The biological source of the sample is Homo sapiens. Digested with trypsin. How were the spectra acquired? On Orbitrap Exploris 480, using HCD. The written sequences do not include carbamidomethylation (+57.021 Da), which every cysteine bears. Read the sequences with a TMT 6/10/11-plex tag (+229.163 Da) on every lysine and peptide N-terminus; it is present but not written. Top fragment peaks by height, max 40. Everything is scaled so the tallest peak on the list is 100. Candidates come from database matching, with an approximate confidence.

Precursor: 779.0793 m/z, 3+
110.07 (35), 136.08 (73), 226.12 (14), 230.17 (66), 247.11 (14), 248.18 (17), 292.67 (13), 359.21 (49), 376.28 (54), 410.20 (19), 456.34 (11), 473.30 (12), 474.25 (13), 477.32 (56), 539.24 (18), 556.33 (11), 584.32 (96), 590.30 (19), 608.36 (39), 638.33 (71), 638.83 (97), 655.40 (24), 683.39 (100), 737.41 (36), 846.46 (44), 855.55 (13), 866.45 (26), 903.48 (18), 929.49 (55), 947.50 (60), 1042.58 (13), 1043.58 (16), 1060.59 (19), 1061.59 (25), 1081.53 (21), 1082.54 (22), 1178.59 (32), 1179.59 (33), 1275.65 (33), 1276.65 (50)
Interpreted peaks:
  376.28 y1 +K
  477.32 y2 +T
  608.36 y3 +M
  737.41 y4 +E
  866.45 y5 +E
  1081.53 y7 +SQ
  1178.59 y8 +P
  1275.65 y9 +P
  638.33 y9 2+
  359.21 b1 +E
  584.32 b3 +PQ
  683.39 b4 +V
  846.46 b5 +Y
  947.50 b6 +T
  1060.59 b7 +L
  929.49 b6-H2O
  1042.58 b7-H2O
  556.33 a3
  655.40 a4
  226.12 int PQ
  410.20 int PPSQ
  539.24 int PPSQE
  136.08 imm Y
  230.17 intact tag
  638.83 y9 2+ 13C
  1043.58 b7-H2O 13C
  1082.54 y7 13C
  1179.59 y8 13C
  1276.65 y9 13C
Proposed sequence: EPQVYTLPPSQEEMTK - firm
Modifications: only the fixed ones
Explained intensity: 87%
Bonds covered: 13 of 15
From protein: Immunoglobulin heavy constant gamma 4 (IGHG4, P01861)
Measured neutral mass: 2334.216 Da